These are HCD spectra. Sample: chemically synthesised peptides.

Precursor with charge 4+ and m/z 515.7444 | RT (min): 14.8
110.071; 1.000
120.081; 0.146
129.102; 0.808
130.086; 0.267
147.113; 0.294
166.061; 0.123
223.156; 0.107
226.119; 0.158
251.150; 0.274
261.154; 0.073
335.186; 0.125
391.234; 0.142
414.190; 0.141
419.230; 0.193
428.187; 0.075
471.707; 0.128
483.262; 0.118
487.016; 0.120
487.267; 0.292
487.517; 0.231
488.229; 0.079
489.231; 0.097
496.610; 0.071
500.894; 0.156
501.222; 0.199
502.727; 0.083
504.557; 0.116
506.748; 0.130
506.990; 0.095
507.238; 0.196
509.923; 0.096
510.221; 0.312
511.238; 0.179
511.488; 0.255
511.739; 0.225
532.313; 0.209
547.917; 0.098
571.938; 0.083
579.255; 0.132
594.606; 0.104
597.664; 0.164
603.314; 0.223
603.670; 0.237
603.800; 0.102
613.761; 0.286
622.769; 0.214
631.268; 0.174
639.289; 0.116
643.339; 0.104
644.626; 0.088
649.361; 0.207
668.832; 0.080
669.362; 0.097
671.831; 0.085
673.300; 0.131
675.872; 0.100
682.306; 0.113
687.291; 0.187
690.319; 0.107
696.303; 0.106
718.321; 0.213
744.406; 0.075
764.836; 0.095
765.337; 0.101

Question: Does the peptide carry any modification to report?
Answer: No modifications to list.

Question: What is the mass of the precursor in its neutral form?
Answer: Computed: 2058.948 Da. Method: (m/z − 1.00728) × 4.

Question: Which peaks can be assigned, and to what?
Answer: 147.113 -> y1 +K, 261.154 -> y2 +N, 419.230 -> y4 +AS, 532.313 -> y5 +L, 669.362 -> y6 +H, 335.186 -> y6(2+), 671.831 -> y12(2+), 631.268 -> b6, 718.321 -> b7 +S, 428.187 -> b8(2+) +H, 471.707 -> b9(2+) +S, 579.255 -> b11(2+) +SQ, 622.769 -> b12(2+) +S, 696.303 -> b13(2+) +F, 764.836 -> b14(2+) +H, 510.221 -> b14(3+), 547.917 -> b15(3+) +L, 129.102 -> y1-H2O, 130.086 -> y1-NH3, 613.761 -> b12-H2O(2+), 687.291 -> b13-H2O(2+), 690.319 -> a7, 511.238 -> parent-H2O(4+), 511.488 -> parent-NH3(4+), 223.156 -> int(HL-CO), 251.150 -> int(HL), 110.071 -> imm. H, 120.081 -> imm. F, 511.739 -> parent-NH3(4+) M+1, 765.337 -> b14(2+) M+1

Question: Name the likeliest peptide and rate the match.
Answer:
  SRGSENSHSSQSFHLASNK [99%]

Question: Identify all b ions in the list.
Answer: b6, b7, b8, b9, b11, b12, b13, b14 and b15.

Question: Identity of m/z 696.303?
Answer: Peak at m/z 696.303, assigned b13(2+): the first 13 residues (SRGSENSHSSQSF), charge 2+.

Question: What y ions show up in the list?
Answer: y1, y2, y4, y5, y6 and y12.

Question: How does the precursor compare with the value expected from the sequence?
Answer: The calculated m/z equals 515.7440; accordingly, the error equals +0.8 ppm.